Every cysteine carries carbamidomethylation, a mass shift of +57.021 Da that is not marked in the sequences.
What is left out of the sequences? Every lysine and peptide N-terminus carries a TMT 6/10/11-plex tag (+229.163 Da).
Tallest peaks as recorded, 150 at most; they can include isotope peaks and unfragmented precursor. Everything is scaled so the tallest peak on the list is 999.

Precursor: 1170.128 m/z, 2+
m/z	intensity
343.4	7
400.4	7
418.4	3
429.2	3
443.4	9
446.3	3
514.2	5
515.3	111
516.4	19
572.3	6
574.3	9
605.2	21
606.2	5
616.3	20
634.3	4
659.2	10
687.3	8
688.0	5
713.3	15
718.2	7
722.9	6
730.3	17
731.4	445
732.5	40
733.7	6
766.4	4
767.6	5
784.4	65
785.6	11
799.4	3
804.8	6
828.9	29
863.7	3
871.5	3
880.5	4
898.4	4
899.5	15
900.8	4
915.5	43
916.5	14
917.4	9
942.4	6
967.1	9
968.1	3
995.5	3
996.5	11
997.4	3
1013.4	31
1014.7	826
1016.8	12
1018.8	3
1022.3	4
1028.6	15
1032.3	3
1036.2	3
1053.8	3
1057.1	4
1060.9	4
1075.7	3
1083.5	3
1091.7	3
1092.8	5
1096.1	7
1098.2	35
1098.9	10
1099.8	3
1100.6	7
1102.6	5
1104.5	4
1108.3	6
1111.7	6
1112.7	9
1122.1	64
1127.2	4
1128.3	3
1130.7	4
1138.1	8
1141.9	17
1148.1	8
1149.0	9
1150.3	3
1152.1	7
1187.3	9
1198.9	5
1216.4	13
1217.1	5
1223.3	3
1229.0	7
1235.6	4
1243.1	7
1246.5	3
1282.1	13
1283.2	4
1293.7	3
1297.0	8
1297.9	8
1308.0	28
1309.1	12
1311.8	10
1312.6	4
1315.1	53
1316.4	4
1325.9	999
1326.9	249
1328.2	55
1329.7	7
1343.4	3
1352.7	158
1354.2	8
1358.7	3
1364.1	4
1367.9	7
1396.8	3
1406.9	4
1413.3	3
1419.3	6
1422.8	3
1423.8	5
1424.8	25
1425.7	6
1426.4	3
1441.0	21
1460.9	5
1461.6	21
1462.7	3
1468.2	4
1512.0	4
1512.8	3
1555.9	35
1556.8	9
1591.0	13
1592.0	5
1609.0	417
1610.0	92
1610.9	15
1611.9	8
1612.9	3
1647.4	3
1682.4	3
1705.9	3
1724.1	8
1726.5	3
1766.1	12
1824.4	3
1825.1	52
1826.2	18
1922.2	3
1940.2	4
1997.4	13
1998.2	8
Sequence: LGDTDPADPSLIMPIGATGLR, 99%
Chemical formula: C99[13C]4H172N25[15N]O33S
Explained intensity: 75%
Bonds covered: 7 of 20
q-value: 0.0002
From protein: Narbonolide/10-deoxymethynolide synthase PikA1 (PAPYR_8948, A0ABQ8U9J5)
Location: 3980-4000
Organism: Paratrimastix pyriformis
Precursor neutral mass: 2338.241 Da
Assigned peaks:
  515.3 b3
  516.4 b3+i
  616.3 b4
  731.4 b5
  732.5 b5+i
  784.4 y8
  785.6 y8+i
  915.5 y9
  916.5 y9+i
  1014.7 b8
  1308.0 y13-H2O
  1309.1 y13-H2O+i
  1325.9 y13
  1326.9 y13+i
  1424.8 b12
  1425.7 b12+i
  1441.0 y14
  1555.9 b13
  1556.8 b13+i
  1609.0 y16
  1610.0 y16+i
  1825.1 y18
  1826.2 y18+i

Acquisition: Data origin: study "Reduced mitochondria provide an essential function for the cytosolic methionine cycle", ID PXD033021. Species of origin: Paratrimastix pyriformis. Recorded for this sample: material: cells; tmt channels: differential centrifugation subcellular fractions (LOPIT). The peptides result from digestion with trypsin. Instrument: Orbitrap Fusion; fragmentation: CID. Expect fragment mass errors of up to 0.5 m/z.